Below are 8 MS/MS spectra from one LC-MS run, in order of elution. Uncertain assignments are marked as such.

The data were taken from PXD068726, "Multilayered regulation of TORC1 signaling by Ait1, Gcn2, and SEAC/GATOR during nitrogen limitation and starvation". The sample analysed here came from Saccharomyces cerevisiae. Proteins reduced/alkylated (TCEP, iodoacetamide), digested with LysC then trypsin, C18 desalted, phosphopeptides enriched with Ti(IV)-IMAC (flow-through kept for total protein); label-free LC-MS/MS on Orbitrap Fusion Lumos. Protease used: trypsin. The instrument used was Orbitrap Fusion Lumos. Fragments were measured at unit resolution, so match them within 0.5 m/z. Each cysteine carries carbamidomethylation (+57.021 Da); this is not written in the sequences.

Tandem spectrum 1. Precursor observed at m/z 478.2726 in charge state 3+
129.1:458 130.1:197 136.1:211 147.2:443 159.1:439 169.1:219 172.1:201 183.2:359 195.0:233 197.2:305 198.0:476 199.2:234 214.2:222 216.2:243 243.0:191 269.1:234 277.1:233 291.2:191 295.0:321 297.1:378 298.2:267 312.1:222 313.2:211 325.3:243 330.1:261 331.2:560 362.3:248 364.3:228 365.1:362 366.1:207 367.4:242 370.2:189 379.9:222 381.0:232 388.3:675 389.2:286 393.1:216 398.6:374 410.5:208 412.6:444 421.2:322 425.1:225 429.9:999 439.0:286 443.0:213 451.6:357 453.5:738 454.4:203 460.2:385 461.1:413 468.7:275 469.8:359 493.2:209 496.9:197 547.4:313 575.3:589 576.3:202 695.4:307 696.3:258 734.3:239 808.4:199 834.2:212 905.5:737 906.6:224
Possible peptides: none found

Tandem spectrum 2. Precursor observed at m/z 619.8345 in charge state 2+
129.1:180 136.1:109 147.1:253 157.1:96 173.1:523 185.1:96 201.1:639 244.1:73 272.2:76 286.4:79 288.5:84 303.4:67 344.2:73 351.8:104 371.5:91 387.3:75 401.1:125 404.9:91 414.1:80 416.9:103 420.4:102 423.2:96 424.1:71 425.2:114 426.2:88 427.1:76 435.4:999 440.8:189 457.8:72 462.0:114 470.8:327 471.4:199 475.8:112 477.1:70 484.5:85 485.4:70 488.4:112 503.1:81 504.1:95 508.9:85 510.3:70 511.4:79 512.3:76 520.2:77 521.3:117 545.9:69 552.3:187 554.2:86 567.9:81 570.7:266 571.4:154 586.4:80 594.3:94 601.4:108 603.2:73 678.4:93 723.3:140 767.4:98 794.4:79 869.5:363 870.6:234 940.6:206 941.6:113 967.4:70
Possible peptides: {"SIAPSSRLS(+79.97)IK": "very weak", "SIAPSS(+79.97)RLSIK": "very weak", "SIAPS(+79.97)SRLSIK": "very weak"}
Positional isomers that this scan does not fully resolve.
Interpreted peaks, taking the likeliest candidate:
129.1 180 y1-H2O+
136.1 109 unassigned
147.1 253 y1+
157.1 96 unassigned
173.1 523 a2+
185.1 96 unassigned
201.1 639 b2+
244.1 73 a3+
272.2 76 b3+
286.4 79 unassigned
288.5 84 unassigned
303.4 67 unassigned
344.2 73 unassigned
351.8 104 unassigned
371.5 91 unassigned
387.3 75 unassigned
401.1 125 unassigned
404.9 91 unassigned
414.1 80 unassigned
416.9 103 unassigned
420.4 102 unassigned
423.2 96 unassigned
424.1 71 unassigned
425.2 114 unassigned
426.2 88 unassigned
427.1 76 unassigned
435.4 999 y8-H3PO4++
440.8 189 unassigned
457.8 72 unassigned
462.0 114 unassigned
470.8 327 y9-H3PO4++
471.4 199 unassigned
475.8 112 unassigned
477.1 70 unassigned
484.5 85 y8++
485.4 70 unassigned
488.4 112 unassigned
503.1 81 unassigned
504.1 95 unassigned
508.9 85 unassigned
510.3 70 unassigned
511.4 79 unassigned
512.3 76 unassigned
520.2 77 unassigned
521.3 117 unassigned
545.9 69 unassigned
552.3 187 unassigned
554.2 86 unassigned
567.9 81 unassigned
570.7 266 unassigned
571.4 154 unassigned
586.4 80 unassigned
594.3 94 unassigned
601.4 108 unassigned
603.2 73 unassigned
678.4 93 y5-H2O+
723.3 140 unassigned
767.4 98 unassigned
794.4 79 b8-H2O+
869.5 363 y8-H3PO4+
870.6 234 unassigned
940.6 206 y9-H3PO4+
941.6 113 y9-H3PO4+ 13C
967.4 70 y8+

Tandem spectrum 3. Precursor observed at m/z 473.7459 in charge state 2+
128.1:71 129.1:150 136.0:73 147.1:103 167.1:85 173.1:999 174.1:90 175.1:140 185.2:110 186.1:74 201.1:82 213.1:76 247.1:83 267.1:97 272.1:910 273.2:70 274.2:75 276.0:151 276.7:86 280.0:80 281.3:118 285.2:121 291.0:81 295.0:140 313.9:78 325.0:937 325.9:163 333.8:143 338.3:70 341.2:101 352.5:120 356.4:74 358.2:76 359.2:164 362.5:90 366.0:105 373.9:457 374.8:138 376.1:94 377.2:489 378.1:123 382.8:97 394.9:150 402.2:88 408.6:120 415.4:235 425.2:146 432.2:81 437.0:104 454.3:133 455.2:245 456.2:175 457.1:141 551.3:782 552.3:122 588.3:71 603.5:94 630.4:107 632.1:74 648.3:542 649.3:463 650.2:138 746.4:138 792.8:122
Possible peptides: {"SIPPIS(+79.97)PR": "strong"}
Interpreted peaks:
128.1 71 unassigned
129.1 150 unassigned
136.0 73 unassigned
147.1 103 unassigned
167.1 85 unassigned
173.1 999 a2+
174.1 90 unassigned
175.1 140 y1+
185.2 110 unassigned
186.1 74 unassigned
201.1 82 b2+
213.1 76 unassigned
247.1 83 unassigned
267.1 97 unassigned
272.1 910 y2+
273.2 70 unassigned
274.2 75 unassigned
276.0 151 unassigned
276.7 86 unassigned
280.0 80 b3-H2O+
281.3 118 unassigned
285.2 121 unassigned
291.0 81 unassigned
295.0 140 unassigned
313.9 78 unassigned
325.0 937 y6-H3PO4++ or y5++
325.9 163 unassigned
333.8 143 unassigned
338.3 70 unassigned
341.2 101 y3-H3PO4+
352.5 120 unassigned
356.4 74 unassigned
358.2 76 unassigned
359.2 164 unassigned
362.5 90 unassigned
366.0 105 unassigned
373.9 457 y6++
374.8 138 unassigned
376.1 94 unassigned
377.2 489 b4-H2O+
378.1 123 b4-H2O+ 13C
382.8 97 unassigned
394.9 150 unassigned
402.2 88 unassigned
408.6 120 unassigned
415.4 235 unassigned
425.2 146 unassigned
432.2 81 unassigned
437.0 104 unassigned
454.3 133 y4-H3PO4+
455.2 245 unassigned
456.2 175 unassigned
457.1 141 unassigned
551.3 782 y5-H3PO4+
552.3 122 y4+
588.3 71 unassigned
603.5 94 unassigned
630.4 107 unassigned
632.1 74 unassigned
648.3 542 y6-H3PO4+
649.3 463 y5+
650.2 138 y5+ 13C
746.4 138 y6+
792.8 122 unassigned

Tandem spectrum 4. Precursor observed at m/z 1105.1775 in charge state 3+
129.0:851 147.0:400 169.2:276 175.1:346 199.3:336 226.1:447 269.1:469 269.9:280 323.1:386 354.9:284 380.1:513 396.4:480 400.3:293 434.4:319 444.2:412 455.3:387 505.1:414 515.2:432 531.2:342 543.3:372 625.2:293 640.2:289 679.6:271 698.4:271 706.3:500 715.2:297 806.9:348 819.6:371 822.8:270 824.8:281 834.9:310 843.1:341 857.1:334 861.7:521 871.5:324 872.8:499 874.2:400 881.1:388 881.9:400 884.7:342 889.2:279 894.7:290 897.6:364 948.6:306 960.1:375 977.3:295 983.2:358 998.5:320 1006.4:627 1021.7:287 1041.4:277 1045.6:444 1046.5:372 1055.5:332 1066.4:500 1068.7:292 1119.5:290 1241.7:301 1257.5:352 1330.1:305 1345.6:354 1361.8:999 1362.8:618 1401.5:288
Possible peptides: {"EAS(+79.97)QEDDNNNVEKPSSKPAFNLISNAGTEK": "strong"}
Interpreted peaks:
129.0 851 y1-H2O+
147.0 400 y1+
169.2 276 unassigned
175.1 346 unassigned
199.3 336 unassigned
226.1 447 unassigned
269.1 469 unassigned
269.9 280 unassigned
323.1 386 unassigned
354.9 284 unassigned
380.1 513 unassigned
396.4 480 unassigned
400.3 293 unassigned
434.4 319 unassigned
444.2 412 unassigned
455.3 387 unassigned
505.1 414 y5+
515.2 432 unassigned
531.2 342 unassigned
543.3 372 unassigned
625.2 293 b5+
640.2 289 unassigned
679.6 271 unassigned
698.4 271 unassigned
706.3 500 y7+
715.2 297 unassigned
806.9 348 unassigned
819.6 371 y8+
822.8 270 unassigned
824.8 281 unassigned
834.9 310 unassigned
843.1 341 unassigned
857.1 334 unassigned
861.7 521 unassigned
871.5 324 unassigned
872.8 499 unassigned
874.2 400 unassigned
881.1 388 y17++
881.9 400 unassigned
884.7 342 unassigned
889.2 279 unassigned
894.7 290 unassigned
897.6 364 unassigned
948.6 306 unassigned
960.1 375 unassigned
977.3 295 b17++ or y27-NH3+++
983.2 358 unassigned
998.5 320 unassigned
1006.4 627 unassigned
1021.7 287 unassigned
1041.4 277 unassigned
1045.6 444 unassigned
1046.5 372 unassigned
1055.5 332 unassigned
1066.4 500 unassigned
1068.7 292 unassigned
1119.5 290 unassigned
1241.7 301 unassigned
1257.5 352 unassigned
1330.1 305 unassigned
1345.6 354 y25++
1361.8 999 y13+
1362.8 618 y13+ 13C
1401.5 288 unassigned

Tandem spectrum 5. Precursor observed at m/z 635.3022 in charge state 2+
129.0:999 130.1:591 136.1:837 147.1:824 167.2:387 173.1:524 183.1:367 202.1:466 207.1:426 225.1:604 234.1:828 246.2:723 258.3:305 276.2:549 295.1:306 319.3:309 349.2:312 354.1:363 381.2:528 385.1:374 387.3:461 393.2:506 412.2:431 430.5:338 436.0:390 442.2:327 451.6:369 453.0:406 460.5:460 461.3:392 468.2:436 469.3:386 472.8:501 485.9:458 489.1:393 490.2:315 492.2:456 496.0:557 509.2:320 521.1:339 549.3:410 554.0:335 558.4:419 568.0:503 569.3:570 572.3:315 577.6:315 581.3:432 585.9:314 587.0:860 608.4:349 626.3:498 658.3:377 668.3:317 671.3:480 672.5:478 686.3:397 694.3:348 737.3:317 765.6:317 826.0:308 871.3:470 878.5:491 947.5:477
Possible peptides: {"HSS(+79.97)PSLLSFSK": "strong"}
Interpreted peaks:
129.0 999 y1-H2O+
130.1 591 unassigned
136.1 837 unassigned
147.1 824 y1+
167.2 387 unassigned
173.1 524 unassigned
183.1 367 unassigned
202.1 466 unassigned
207.1 426 b2-H2O+
225.1 604 b2+
234.1 828 y2+
246.2 723 unassigned
258.3 305 unassigned
276.2 549 unassigned
295.1 306 unassigned
319.3 309 unassigned
349.2 312 unassigned
354.1 363 unassigned
381.2 528 y3+
385.1 374 unassigned
387.3 461 unassigned
393.2 506 unassigned
412.2 431 unassigned
430.5 338 unassigned
436.0 390 unassigned
442.2 327 unassigned
451.6 369 unassigned
453.0 406 unassigned
460.5 460 unassigned
461.3 392 unassigned
468.2 436 y4+
469.3 386 unassigned
472.8 501 unassigned
485.9 458 unassigned
489.1 393 b4+
490.2 315 unassigned
492.2 456 unassigned
496.0 557 unassigned
509.2 320 unassigned
521.1 339 unassigned
549.3 410 unassigned
554.0 335 unassigned
558.4 419 unassigned
568.0 503 unassigned
569.3 570 unassigned
572.3 315 unassigned
577.6 315 unassigned
581.3 432 y5+
585.9 314 unassigned
587.0 860 unassigned
608.4 349 unassigned
626.3 498 parent-H2O++
658.3 377 unassigned
668.3 317 unassigned
671.3 480 unassigned
672.5 478 unassigned
686.3 397 unassigned
694.3 348 y6+
737.3 317 unassigned
765.6 317 unassigned
826.0 308 unassigned
871.3 470 unassigned
878.5 491 y8+
947.5 477 y9-H3PO4+

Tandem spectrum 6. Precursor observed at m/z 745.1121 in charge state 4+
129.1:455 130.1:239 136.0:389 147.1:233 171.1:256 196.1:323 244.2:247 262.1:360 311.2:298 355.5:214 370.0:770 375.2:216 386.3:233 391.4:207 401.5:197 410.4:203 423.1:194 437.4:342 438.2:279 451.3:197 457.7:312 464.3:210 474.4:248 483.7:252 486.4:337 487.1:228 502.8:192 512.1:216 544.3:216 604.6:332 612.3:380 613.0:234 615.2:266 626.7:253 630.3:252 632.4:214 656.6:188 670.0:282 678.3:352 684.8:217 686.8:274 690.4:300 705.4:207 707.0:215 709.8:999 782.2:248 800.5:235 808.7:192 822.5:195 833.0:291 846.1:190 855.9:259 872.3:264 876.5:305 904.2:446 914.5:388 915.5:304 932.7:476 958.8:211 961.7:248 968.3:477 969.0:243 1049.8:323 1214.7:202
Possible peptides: {"TS(+79.97)PVDYHYAIGDLNHGDKPITEVIDK": "strong", "T(+79.97)SPVDYHYAIGDLNHGDKPITEVIDK": "very weak"}
Positional isomers that this scan does not fully resolve.
Interpreted peaks, taking the likeliest candidate:
129.1 455 y1-H2O+
130.1 239 unassigned
136.0 389 immonium Y
147.1 233 y1+
171.1 256 b2-H3PO4+
196.1 323 unassigned
244.2 247 y2-H2O+
262.1 360 y2+
311.2 298 unassigned
355.5 214 unassigned
370.0 770 unassigned
375.2 216 y3+
386.3 233 unassigned
391.4 207 unassigned
401.5 197 unassigned
410.4 203 unassigned
423.1 194 unassigned
437.4 342 unassigned
438.2 279 unassigned
451.3 197 unassigned
457.7 312 y8++
464.3 210 unassigned
474.4 248 y4+
483.7 252 unassigned
486.4 337 unassigned
487.1 228 unassigned
502.8 192 unassigned
512.1 216 unassigned
544.3 216 unassigned
604.6 332 unassigned
612.3 380 unassigned
613.0 234 unassigned
615.2 266 unassigned
626.7 253 unassigned
630.3 252 unassigned
632.4 214 unassigned
656.6 188 unassigned
670.0 282 unassigned
678.3 352 unassigned
684.8 217 unassigned
686.8 274 unassigned
690.4 300 unassigned
705.4 207 unassigned
707.0 215 unassigned
709.8 999 unassigned
782.2 248 b7-H3PO4+
800.5 235 y7-NH3+ or y21+++
808.7 192 unassigned
822.5 195 unassigned
833.0 291 unassigned
846.1 190 unassigned
855.9 259 unassigned
872.3 264 unassigned
876.5 305 unassigned
904.2 446 unassigned
914.5 388 y8+
915.5 304 unassigned
932.7 476 y17++
958.8 211 unassigned
961.7 248 unassigned
968.3 477 y18++ or b17++
969.0 243 unassigned
1049.8 323 y19++
1214.7 202 y11+

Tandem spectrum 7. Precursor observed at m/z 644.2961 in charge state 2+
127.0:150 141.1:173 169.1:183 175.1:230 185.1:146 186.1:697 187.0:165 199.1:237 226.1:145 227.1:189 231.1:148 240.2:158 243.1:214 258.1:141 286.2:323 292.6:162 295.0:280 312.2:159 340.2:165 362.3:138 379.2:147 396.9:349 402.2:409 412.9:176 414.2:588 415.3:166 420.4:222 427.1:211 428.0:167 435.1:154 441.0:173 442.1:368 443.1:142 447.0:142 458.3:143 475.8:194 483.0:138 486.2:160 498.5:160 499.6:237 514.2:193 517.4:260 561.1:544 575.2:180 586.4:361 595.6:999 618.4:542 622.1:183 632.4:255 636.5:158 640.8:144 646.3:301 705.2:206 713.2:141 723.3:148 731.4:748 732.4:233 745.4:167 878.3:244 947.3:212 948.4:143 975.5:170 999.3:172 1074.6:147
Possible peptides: {"QNS(+79.97)FLTDNLR": "very strong"}
Interpreted peaks:
127.0 150 unassigned
141.1 173 unassigned
169.1 183 unassigned
175.1 230 y1+
185.1 146 unassigned
186.1 697 unassigned
187.0 165 unassigned
199.1 237 unassigned
226.1 145 b2-NH3+
227.1 189 unassigned
231.1 148 unassigned
240.2 158 unassigned
243.1 214 b2+
258.1 141 unassigned
286.2 323 unassigned
292.6 162 unassigned
295.0 280 unassigned
312.2 159 b3-H3PO4+
340.2 165 unassigned
362.3 138 unassigned
379.2 147 unassigned
396.9 349 unassigned
402.2 409 y3+
412.9 176 unassigned
414.2 588 unassigned
415.3 166 unassigned
420.4 222 unassigned
427.1 211 unassigned
428.0 167 unassigned
435.1 154 unassigned
441.0 173 unassigned
442.1 368 unassigned
443.1 142 unassigned
447.0 142 unassigned
458.3 143 unassigned
475.8 194 unassigned
483.0 138 unassigned
486.2 160 unassigned
498.5 160 unassigned
499.6 237 unassigned
514.2 193 unassigned
517.4 260 y4+
561.1 544 unassigned
575.2 180 unassigned
586.4 361 unassigned
595.6 999 parent-H3PO4++
618.4 542 y5+
622.1 183 unassigned
632.4 255 unassigned
636.5 158 unassigned
640.8 144 unassigned
646.3 301 unassigned
705.2 206 unassigned
713.2 141 unassigned
723.3 148 unassigned
731.4 748 y6+
732.4 233 y6+ 13C
745.4 167 unassigned
878.3 244 unassigned
947.3 212 unassigned
948.4 143 unassigned
975.5 170 unassigned
999.3 172 unassigned
1074.6 147 unassigned

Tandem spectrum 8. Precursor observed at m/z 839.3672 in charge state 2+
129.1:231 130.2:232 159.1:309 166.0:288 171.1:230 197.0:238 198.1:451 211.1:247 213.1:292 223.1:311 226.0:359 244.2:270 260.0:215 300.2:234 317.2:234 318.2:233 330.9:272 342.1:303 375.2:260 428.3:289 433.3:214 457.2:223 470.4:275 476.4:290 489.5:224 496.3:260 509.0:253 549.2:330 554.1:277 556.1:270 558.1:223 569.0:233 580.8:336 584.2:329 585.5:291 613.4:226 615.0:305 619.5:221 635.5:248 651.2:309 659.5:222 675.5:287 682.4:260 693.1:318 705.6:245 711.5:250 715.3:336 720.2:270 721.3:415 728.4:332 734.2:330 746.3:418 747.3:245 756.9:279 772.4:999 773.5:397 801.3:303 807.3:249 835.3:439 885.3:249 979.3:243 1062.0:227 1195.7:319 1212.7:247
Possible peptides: unidentified